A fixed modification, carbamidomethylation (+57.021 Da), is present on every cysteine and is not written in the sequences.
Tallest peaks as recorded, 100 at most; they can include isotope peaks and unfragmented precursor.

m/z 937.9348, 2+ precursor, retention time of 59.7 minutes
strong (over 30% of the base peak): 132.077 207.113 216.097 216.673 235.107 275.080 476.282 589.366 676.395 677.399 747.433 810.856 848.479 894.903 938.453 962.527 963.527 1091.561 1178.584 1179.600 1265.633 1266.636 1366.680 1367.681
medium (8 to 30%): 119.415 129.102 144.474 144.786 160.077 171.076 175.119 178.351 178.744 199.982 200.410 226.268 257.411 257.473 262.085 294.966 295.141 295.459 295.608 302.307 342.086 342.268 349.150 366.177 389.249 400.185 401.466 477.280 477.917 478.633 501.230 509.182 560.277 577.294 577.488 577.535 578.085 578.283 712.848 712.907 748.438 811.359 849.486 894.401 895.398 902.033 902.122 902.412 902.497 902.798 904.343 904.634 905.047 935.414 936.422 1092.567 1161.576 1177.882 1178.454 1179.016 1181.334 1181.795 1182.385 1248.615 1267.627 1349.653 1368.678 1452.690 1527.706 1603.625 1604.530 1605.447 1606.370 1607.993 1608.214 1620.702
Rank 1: SFNCTSSENTASLSTLR (prob. 0.99)
PTMs: only the fixed ones
Formula: C75H123N23O31S
Theoretical neutral mass: 1873.8476 Da
Precursor mass error: +4.0 ppm
Share of listed intensity explained: 44%
Protein match: Root hair defective 3 gtp-binding protein (SEY1, A0A0F7SXY3)
Observed mass: 1873.855 Da
Residues the ladder does not order: S1-F2, T15-L16
Interpreted peaks:
m/z 175.119: y1
m/z 207.113: a2
m/z 235.107: b2
m/z 349.150: b3
m/z 389.249: y3
m/z 476.282: y4
m/z 509.182: b4
m/z 589.366: y5
m/z 676.395: y6
m/z 677.399: y6+i
m/z 747.433: y7
m/z 748.438: y7+i
m/z 848.479: y8
m/z 849.486: y8+i
m/z 962.527: y9
m/z 963.527: y9+i
m/z 1091.561: y10
m/z 1092.567: y10+i
m/z 1161.576: y11-17
m/z 1178.584: y11
m/z 1248.615: y12-17
m/z 1265.633: y12
m/z 1266.636: y12+i
m/z 1349.653: y13-17
m/z 1366.680: y13
m/z 1367.681: y13+i
m/z 1368.678: y13+2i

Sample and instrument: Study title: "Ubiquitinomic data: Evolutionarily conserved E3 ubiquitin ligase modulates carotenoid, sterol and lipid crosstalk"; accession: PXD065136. Sample source (organism): Phaffia rhodozyma. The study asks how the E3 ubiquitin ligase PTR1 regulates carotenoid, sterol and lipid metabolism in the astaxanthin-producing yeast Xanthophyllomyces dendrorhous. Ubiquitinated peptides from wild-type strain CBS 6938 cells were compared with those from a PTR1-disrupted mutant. The digest was prepared with trypsin. Instrument used: Q Exactive HF-X. Fragmentation used: HCD.